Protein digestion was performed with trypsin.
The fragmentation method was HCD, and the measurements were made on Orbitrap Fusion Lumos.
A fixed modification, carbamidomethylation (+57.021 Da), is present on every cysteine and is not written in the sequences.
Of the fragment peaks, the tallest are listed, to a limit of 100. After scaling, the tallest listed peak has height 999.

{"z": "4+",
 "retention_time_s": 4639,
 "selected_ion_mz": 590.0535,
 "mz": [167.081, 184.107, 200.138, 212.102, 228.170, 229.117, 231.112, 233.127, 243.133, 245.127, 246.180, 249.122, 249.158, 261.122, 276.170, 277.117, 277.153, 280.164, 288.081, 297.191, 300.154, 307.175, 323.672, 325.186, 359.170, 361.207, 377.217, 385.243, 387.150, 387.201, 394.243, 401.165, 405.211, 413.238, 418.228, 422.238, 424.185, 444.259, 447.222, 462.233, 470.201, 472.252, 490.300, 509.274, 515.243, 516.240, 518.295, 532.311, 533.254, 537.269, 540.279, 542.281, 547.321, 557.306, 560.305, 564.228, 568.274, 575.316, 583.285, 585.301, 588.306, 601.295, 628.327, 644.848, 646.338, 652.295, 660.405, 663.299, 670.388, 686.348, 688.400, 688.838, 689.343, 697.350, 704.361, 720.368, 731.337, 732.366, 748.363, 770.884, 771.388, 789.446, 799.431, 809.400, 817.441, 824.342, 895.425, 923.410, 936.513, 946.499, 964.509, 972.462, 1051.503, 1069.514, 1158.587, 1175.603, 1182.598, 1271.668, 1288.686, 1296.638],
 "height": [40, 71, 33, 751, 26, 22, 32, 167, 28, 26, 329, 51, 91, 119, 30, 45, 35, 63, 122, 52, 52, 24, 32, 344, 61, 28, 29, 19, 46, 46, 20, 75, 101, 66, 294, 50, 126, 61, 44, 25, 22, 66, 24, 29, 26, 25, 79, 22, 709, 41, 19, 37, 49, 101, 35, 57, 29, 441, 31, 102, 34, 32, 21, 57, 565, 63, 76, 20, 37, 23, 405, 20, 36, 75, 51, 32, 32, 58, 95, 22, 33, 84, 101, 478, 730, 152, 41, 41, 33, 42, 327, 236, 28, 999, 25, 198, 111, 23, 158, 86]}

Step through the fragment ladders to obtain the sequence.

The neutral mass of the precursor (m/z 590.0535, 4+) is 2356.185 Da.

We read the y series from the C-terminus, starting from water plus a proton (19.018):
y2 246.180: +227.162 = tentatively K + V, order unknown
y3 361.207: +115.027 = D
y4 418.228: +57.021 = G
y5 533.254: +115.026 = D
y6 646.338: +113.084 = L/I
y7 809.400: +163.062 = Y
y8 972.462: +163.062 = Y
y9 1069.514: +97.052 = P
y10 1182.598: +113.084 = L/I
y11 1296.638: +114.040 = N
Remaining mass between the last y ion and MH+: 1060.55 = a gap that this step does not resolve

b ladder, read from the N-terminal end, beginning with a proton (1.007):
b2 276.170: +275.163 = tentatively F + K, order unknown
b3 405.211: +129.041 = E
b4 518.295: +113.084 = L/I
b5 575.316: +57.021 = G
b6 688.400: +113.084 = L/I
b7 817.441: +129.041 = E
b8 964.509: +147.068 = F
b10 1175.603: +211.094 = tentatively N + P, order unknown
b11 1288.686: +113.083 = L/I

The complement of y 1296.638 lies 97.05 from b 964.509: P

That gives <275.163>ELGLEFPNLPYYLDGD<227.162>; these steps do not settle the rest. Read L as L or I.

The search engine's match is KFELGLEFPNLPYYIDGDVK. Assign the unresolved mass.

275.163: KF, 275.163 by calculation
227.162: VK, 227.163 by calculation
Whole peptide: calculated 2356.199 Da, measured 2356.185.

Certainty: near certain
Matched peaks:
246.180 y2
361.207 y3
418.228 y4
533.254 y5
646.338 y6
323.672 y6++
809.400 y7
972.462 y8
1069.514 y9
1182.598 y10
1296.638 y11
697.350 y12++
770.884 y13++
276.170 b2
405.211 b3
518.295 b4
575.316 b5
688.400 b6
817.441 b7
964.509 b8
1175.603 b10
588.306 b10++
1288.686 b11
644.848 b11++
228.170 y2-H2O
515.243 y5-H2O
628.327 y6-H2O
1051.503 y9-H2O
583.285 y10-NH3++
688.838 y12-NH3++
387.201 b3-H2O
557.306 b5-H2O
670.388 b6-H2O
799.431 b7-H2O
946.499 b8-H2O
1158.587 b10-NH3
1271.668 b11-NH3
377.217 a3
490.300 a4
547.321 a5
660.405 a6
789.446 a7
936.513 a8
184.107 internal PN-CO
212.102 internal PN
229.117 internal ID
233.127 internal PY-CO
243.133 internal EL
245.127 internal FP
249.122 internal FE-CO
249.158 internal YI-CO
261.122 internal PY
277.117 internal FE
277.153 internal YI
288.081 internal DGD
300.154 internal ELG
325.186 internal PNL
359.170 internal FPN
387.150 internal DGDV
401.165 internal IDGD
413.238 internal ELGL
422.238 internal PNLP
424.185 internal PYY
447.222 internal FELG
472.252 internal FPNL
537.269 internal LPYY
585.301 internal PNLPY
652.295 internal PYYID
748.363 internal PNLPYY
771.388 y13++ isotope